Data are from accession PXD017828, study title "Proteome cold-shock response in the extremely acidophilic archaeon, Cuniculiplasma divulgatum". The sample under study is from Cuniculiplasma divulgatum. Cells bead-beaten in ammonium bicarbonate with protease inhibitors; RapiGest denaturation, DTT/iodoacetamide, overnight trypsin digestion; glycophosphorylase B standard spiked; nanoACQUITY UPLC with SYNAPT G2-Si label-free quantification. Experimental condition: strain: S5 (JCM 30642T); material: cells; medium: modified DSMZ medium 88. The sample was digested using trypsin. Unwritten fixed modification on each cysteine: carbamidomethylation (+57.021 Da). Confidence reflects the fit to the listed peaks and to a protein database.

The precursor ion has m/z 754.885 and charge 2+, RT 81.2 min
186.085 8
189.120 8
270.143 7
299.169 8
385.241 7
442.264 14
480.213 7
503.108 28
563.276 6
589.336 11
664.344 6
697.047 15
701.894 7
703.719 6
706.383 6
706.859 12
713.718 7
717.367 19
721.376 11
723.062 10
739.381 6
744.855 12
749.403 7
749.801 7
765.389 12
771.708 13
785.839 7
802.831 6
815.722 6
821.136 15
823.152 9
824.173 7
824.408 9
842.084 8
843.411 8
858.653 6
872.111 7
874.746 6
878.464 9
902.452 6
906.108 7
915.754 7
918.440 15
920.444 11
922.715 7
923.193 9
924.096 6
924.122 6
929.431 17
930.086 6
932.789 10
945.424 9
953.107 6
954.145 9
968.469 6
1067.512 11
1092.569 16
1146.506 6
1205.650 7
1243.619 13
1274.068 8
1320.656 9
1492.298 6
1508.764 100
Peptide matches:
* SSIFQDEIFGPVLG 80%
Explained peaks: 189.12 y2, 385.24 y4, 442.26 y5, 589.34 y6, 563.28 b5, 920.44 b8, 1067.51 b9, 1320.66 b12, 270.14 b3-H2O, 1508.76 prec